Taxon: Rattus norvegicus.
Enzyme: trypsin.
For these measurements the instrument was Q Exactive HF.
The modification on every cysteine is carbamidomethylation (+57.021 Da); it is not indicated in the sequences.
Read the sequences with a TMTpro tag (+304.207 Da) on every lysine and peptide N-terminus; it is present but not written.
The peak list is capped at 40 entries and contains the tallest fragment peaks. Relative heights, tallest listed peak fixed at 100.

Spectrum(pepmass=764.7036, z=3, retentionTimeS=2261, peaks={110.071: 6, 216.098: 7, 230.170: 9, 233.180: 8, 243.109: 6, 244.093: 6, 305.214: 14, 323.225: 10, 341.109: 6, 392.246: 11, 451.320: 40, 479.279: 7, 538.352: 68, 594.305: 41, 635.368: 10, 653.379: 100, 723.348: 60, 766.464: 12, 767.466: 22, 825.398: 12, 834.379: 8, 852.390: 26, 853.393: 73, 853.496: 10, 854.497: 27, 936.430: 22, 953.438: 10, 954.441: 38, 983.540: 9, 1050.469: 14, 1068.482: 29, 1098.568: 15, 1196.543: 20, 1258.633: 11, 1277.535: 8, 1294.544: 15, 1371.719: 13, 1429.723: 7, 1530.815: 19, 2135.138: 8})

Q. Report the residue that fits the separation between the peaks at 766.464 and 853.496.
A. The difference is 87.032, which corresponds to serine (S), residue mass 87.032.

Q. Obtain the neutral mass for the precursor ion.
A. That works out to 2291.089 Da: (m/z − 1.00728) × 3.

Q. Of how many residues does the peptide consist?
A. 15 residues in total.

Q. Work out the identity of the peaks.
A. y1 +K = 451.320 | y2 +S = 538.352 | y3 +D = 653.379 | y4 +L = 766.464 | y5 +S = 853.496 | b1 +S = 392.246 | b2 +S = 479.279 | b3 +D = 594.305 | b4 +E = 723.348 | b5 +E = 852.390 | b6 +T = 953.438 | y3-H2O = 635.368 | b5-H2O = 834.379 | int TN = 216.098 | int NQ = 243.109 | int QD = 244.093 | whole tag = 305.214

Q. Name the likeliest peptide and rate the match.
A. SSDEETNQDESLDSK 0.99

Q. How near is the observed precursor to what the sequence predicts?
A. Since the calculated m/z is 764.7039, the error works out to -0.4 ppm.

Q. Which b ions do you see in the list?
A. b1, b2, b3, b4, b5 and b6.

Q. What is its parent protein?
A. Protein sel-1 homolog 1 (Sel1l, Q80Z70), residues 22 to 36; the same sequence is also encoded elsewhere (other genes: 1).

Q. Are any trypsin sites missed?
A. Zero.